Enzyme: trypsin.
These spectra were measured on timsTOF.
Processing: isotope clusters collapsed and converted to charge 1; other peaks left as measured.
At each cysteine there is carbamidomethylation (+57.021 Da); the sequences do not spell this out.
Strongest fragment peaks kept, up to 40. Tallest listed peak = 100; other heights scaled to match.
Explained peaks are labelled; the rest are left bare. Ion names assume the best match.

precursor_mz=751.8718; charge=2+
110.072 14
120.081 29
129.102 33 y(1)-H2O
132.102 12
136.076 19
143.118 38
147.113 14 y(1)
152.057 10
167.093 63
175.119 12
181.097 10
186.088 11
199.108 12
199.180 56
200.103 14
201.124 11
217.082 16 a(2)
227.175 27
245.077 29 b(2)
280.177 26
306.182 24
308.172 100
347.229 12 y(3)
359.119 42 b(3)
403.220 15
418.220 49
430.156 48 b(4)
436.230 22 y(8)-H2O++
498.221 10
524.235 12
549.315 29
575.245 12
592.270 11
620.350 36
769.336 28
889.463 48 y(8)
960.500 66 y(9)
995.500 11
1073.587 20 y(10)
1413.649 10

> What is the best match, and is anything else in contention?
DENALAGNEELTVK
Confidence: 0.99

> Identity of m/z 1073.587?
m/z 1073.587 corresponds to y(10), i.e. the last 10 residues (LAGNEELTVK), charge 1+.